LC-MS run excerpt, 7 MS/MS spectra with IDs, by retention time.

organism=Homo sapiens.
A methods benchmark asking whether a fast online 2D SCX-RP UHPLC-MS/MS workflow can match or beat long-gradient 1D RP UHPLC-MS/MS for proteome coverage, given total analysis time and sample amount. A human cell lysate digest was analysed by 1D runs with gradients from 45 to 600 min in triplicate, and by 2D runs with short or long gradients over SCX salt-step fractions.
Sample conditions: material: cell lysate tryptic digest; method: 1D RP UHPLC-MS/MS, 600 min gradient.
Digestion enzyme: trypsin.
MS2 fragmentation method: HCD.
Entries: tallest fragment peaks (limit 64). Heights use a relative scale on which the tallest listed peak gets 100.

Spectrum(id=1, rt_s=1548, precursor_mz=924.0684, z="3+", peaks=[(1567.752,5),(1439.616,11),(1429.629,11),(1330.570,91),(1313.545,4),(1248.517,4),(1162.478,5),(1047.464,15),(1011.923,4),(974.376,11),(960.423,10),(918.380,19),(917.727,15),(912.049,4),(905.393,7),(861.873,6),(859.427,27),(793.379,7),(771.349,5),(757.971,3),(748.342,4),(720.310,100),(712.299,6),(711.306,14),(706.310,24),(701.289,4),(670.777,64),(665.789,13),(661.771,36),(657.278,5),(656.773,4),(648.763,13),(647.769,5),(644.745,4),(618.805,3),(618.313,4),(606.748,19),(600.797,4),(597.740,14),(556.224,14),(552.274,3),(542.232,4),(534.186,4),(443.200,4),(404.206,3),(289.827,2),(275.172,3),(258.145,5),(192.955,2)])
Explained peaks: y2 (275.17), y3 (404.21), y6 (748.34), y8 (960.42), y9 (1047.46), y10 (1162.48), y12 (1330.57), y12^2 (665.79), y13 (1429.63), b5 (443.20), b7 (701.29), b10 (974.38), b11^2 (556.22), b12^2 (606.75), b13^2 (670.78), b14 (1439.62), b14^2 (720.31), b17^2 (861.87), b18^2 (905.39), y2-NH3 (258.15), y12-NH3 (1313.55), y12-NH3^2 (657.28), y13-H2O^2 (706.31), b12-H2O^2 (597.74), b13-H2O^2 (661.77), b14-H2O^2 (711.31), p-H2O^3 (917.73)
Interpretation: RGGGDEESGEHTQVPADSPDSQEEQK via the M+1 peak (confidence 90%)
Monoisotopic mass: 2768.1758 Da
Residues whose order the peaks leave open: R1-D5, S8-E10, P15-A16, P19-D20, S21-E23, Q25-K26

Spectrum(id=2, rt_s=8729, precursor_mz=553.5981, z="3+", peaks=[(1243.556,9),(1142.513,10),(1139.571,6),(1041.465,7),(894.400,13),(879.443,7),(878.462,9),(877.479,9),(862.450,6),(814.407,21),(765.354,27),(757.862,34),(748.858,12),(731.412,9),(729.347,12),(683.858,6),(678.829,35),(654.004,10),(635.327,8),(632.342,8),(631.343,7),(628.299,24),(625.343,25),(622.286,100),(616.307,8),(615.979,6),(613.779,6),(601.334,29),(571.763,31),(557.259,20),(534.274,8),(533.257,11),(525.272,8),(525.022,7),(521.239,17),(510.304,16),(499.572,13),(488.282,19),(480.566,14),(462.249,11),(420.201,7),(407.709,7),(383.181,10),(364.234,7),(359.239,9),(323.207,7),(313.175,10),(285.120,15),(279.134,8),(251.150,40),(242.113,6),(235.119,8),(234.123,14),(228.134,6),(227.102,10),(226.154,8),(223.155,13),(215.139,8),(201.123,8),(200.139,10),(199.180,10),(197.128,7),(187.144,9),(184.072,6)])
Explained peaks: y3 (420.20), y4 (557.26), y4^2 (279.13), y5 (628.30), y6 (765.35), y6^2 (383.18), y7 (894.40), y8 (1041.47), y8^2 (521.24), y9 (1142.51), y9^2 (571.76), y10 (1243.56), y10^2 (622.29), y11^2 (678.83), y12^2 (729.35), y13^2 (757.86), y10-NH3^2 (613.78), y13-H2O^2 (748.86), b2-H2O (184.07), b3-H2O (285.12), internal-TI-CO (187.14), internal-TI-H2O (197.13), internal-TI (215.14)
Interpretation: (+43.01)-TGTITTFEHAHNMR (confidence 99%)
Monoisotopic mass: 1657.7631 Da
Residues whose order the peaks leave open: N12-R14

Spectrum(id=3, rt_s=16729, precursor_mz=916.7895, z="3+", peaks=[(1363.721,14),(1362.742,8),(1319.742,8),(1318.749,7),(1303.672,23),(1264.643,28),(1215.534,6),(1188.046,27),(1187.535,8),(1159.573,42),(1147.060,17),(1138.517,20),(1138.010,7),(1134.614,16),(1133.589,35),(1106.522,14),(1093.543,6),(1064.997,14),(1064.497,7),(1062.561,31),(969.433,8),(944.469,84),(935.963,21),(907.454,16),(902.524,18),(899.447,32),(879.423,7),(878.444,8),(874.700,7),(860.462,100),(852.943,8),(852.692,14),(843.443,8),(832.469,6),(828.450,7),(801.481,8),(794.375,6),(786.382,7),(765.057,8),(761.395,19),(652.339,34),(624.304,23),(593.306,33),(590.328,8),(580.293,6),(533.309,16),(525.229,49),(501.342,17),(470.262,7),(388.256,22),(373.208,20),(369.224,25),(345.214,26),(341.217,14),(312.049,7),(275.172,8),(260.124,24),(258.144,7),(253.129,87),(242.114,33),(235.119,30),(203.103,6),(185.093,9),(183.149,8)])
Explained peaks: y2 (275.17), y3 (388.26), y4 (501.34), y7 (801.48), y8 (902.52), y9 (1062.56), y10 (1133.59), y11 (1264.64), y12 (1363.72), y17^2 (944.47), b7 (593.31), b9 (761.40), b10 (860.46), y2-NH3 (258.14), y11-NH3^2 (624.30), y17-NH3^2 (935.96), b3-H2O (253.13), b10-NH3 (843.44), a10 (832.47), internal-PPNTD (525.23), internal-PPAPAV (533.31)
Interpretation: AAQGPPAPAVPPNTDVMAC(+57.02)TQTALLQK via the M+1 peak (confidence 85%); alternatively anything else (confidence 15%)
Monoisotopic mass: 2746.3782 Da
Residues whose order the peaks leave open: A1-A7, P8-A9, P11-D15, Q21-A23, Q26-K27

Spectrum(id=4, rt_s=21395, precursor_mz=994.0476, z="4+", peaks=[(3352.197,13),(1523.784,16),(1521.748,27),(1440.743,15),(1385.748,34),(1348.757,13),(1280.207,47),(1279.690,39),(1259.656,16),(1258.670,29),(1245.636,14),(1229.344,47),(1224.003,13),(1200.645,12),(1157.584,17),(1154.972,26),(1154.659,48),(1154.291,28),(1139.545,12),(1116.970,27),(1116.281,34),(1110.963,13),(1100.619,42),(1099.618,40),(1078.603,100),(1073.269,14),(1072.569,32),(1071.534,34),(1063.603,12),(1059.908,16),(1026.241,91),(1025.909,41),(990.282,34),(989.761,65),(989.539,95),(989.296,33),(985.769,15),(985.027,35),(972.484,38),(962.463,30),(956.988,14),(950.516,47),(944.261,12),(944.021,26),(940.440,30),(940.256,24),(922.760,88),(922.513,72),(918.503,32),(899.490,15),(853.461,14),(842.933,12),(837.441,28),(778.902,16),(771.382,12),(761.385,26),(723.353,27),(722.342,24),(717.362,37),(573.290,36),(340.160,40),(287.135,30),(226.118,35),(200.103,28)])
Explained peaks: y7 (837.44), y8 (950.52), y9 (1063.60), y10 (1200.65), y12 (1385.75), y23^2 (1279.69), y23^3 (853.46), y28^3 (1025.91), y30^3 (1078.60), y31^3 (1116.28), y32^3 (1154.29), y34^3 (1229.34), b2 (200.10), b3 (287.14), b7-NH3 (722.34), b13-H2O (1259.66), p-H2O^4 (989.30), p-NH3^4 (989.54), internal-PQN (340.16), y28^3 isotope (1026.24)
Interpretation: QASPQNLGTPGLLHPQTSPLLHSLVGQHILSVQQFTK via the M+1 peak (confidence 85%); alternatively anything else (confidence 15%)
Monoisotopic mass: 3971.1381 Da
Residues whose order the peaks leave open: Q1-A2, P4-Q5, G8-T9, P10-H14, P15-V25, G26-Q27, S31-K37

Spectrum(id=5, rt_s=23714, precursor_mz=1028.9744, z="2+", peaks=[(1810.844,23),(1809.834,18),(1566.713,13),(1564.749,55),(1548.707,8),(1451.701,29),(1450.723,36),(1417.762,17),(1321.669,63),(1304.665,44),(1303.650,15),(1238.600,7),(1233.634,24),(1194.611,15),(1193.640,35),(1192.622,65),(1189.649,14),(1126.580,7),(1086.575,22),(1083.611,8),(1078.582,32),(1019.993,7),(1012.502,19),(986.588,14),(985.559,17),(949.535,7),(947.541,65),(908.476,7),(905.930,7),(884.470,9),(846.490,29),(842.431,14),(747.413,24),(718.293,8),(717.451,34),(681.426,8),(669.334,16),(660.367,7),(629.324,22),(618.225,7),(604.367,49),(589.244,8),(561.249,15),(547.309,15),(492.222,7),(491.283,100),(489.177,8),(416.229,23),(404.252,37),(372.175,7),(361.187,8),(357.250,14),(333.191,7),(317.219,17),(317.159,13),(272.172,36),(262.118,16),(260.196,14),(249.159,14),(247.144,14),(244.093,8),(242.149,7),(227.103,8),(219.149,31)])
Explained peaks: y2 (260.20), y3 (317.22), y4 (404.25), y5 (491.28), y6 (604.37), y7 (717.45), y8 (846.49), y9 (947.54), y10 (1078.58), y11 (1192.62), y12 (1321.67), y13 (1450.72), y14 (1564.75), y17 (1809.83), b2 (247.14), b4 (361.19), b5 (492.22), y12-H2O (1303.65), b6-NH3 (589.24), b7-NH3 (718.29), a2 (219.15), a4 (333.19), internal-NE (244.09), internal-FGG (262.12), y17 isotope (1810.84)
Interpretation: VFGGMNEENMTELLSSGLK via the M+1 peak (confidence 85%); alternatively VFGGMN(+0.98)EENMTELLSSGLK (confidence 5%)
Monoisotopic mass: 2054.9653 Da
Residues whose order the peaks leave open: V1-F2, L18-K19

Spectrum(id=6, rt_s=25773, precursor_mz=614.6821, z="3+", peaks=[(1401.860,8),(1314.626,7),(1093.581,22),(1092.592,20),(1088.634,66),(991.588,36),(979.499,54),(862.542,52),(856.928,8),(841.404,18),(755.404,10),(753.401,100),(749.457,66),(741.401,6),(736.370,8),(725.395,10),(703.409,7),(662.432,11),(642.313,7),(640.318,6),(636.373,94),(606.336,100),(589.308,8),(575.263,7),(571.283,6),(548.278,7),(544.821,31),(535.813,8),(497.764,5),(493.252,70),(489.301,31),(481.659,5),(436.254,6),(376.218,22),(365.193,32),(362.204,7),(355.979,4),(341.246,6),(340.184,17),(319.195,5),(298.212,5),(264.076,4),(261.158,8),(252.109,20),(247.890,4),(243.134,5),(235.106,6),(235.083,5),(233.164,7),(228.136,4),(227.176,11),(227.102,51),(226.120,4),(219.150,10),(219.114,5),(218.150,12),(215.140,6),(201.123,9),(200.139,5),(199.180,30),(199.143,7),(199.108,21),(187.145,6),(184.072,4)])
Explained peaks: y2 (218.15), y3 (319.20), y4 (376.22), y5 (489.30), y6 (636.37), y7 (749.46), y8 (862.54), y9 (991.59), y10 (1088.63), y10^2 (544.82), b2 (252.11), b3 (365.19), b4 (493.25), b5 (606.34), b6 (753.40), b8 (979.50), b9 (1092.59), y2-H2O (200.14), y2-NH3 (201.12), y10-H2O^2 (535.81), b2-NH3 (235.08), b5-NH3 (589.31), b6-NH3 (736.37), internal-PE-CO (199.11), internal-LL-CO (199.18), internal-EL-CO (215.14), internal-PE (227.10), internal-LL (227.18), internal-LF-CO (233.16), internal-EL (243.13), internal-LF (261.16), internal-PEL (340.18)
Interpretation: NHLQLFPELLFLGTAK via the M+1 peak (confidence 90%)
Monoisotopic mass: 1840.0247 Da
Residues whose order the peaks leave open: N1-H2, A15-K16

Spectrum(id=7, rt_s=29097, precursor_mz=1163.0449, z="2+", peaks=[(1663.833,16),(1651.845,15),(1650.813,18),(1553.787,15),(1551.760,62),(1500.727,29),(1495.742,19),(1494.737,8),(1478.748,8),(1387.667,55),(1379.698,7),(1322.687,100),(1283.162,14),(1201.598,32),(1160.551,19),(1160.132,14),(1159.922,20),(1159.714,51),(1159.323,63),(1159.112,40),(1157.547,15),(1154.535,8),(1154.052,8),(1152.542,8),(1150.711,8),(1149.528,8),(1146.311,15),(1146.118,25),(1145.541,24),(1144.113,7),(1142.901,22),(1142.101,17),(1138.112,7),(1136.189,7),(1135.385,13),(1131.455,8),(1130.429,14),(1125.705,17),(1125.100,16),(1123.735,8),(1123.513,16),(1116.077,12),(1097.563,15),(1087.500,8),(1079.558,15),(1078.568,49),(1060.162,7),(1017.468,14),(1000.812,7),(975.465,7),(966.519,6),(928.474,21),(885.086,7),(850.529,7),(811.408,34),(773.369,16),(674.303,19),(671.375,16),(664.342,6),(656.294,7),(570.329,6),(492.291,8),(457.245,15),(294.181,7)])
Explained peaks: y4 (492.29), y6 (664.34), y7 (811.41), y10 (1078.57), y12 (1322.69), y14 (1494.74), y15 (1551.76), y16 (1650.81), b6 (674.30), b7 (773.37), y19-NH3^2 (975.47), b6-H2O (656.29), p-NH3^2 (1154.05), y14 isotope (1495.74)
Interpretation: VEESTQVGGDPFPAVFGDFLGR via the M+1 peak (confidence 90%)
Monoisotopic mass: 2323.1121 Da
Residues whose order the peaks leave open: V1-Q6, G9-D10, P11-F12, P13-V15, G17-D18, F19-R22